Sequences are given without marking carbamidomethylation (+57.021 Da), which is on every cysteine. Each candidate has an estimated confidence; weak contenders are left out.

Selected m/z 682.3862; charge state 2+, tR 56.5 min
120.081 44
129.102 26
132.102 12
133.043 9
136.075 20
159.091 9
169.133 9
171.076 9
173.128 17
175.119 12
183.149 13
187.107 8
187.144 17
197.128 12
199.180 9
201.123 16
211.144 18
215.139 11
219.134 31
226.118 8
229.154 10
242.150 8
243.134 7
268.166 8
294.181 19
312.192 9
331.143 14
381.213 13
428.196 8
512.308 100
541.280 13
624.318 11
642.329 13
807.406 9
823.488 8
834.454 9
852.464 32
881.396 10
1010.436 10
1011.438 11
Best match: IGCPLTPLPPVSI - 99%
Mods: only the fixed ones; Calculated monoisotopic mass: 1362.7581 Da; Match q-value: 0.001; Source protein: Rab3 GTPase-activating protein catalytic subunit (RAB3GAP1, Q15042); Position in protein: 216-228; Neutral mass: 1362.758 Da; Stretches of unproven order: I1-C3, P7-L8, P9-V11
Annotated peaks: 132.102 = y(1), 133.043 = C(cam) immonium, 169.133 = int(PV-CO), 183.149 = int(PL-CO), 187.107 = int(VS), 187.144 = int(LT-CO), 197.128 = int(PV), 201.123 = y(2)-H2O, 211.144 = int(PL), 215.139 = int(LT), 219.134 = y(2), 294.181 = int(PPV), 312.192 = int(PLT), 331.143 = b(3), 381.213 = int(PPVS), 428.196 = b(4), 512.308 = y(5), 541.280 = b(5), 624.318 = b(6)-H2O, 642.329 = b(6), 823.488 = y(8), 834.454 = b(8)-H2O, 852.464 = b(8)

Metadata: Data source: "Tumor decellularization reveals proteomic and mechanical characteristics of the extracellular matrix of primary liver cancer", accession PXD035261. The sample is from Homo sapiens. The study characterizes the extracellular matrix of primary liver cancers (hepatocellular carcinoma and cholangiocarcinoma) by decellularizing tumor and adjacent liver tissue and profiling the matrix proteome, alongside mechanical testing. Tumor and adjacent non-tumor matrix scaffolds from patients were analyzed by label-free proteomics, some with repeat injections. The enzyme used for digestion was trypsin. Data were collected with HCD fragmentation on Orbitrap Fusion Lumos.